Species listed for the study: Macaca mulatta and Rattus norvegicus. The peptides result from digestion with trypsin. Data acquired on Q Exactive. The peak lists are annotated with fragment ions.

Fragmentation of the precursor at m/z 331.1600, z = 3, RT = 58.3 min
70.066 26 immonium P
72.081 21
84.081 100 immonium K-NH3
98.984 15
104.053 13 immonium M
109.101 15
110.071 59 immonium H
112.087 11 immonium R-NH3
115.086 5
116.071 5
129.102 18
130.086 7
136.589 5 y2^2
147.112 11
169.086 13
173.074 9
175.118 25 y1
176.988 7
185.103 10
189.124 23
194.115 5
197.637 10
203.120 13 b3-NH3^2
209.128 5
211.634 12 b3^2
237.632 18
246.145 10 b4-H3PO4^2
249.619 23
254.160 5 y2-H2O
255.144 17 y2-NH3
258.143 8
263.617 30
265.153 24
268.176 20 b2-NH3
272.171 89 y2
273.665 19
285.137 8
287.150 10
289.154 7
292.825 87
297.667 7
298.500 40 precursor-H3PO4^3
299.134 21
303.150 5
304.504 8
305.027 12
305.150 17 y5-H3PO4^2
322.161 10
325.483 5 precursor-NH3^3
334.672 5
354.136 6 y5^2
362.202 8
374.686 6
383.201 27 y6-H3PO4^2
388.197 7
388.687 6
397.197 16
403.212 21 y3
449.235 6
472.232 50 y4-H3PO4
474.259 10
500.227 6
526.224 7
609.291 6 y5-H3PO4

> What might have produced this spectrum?
KRHS[Phospho]MPR 99%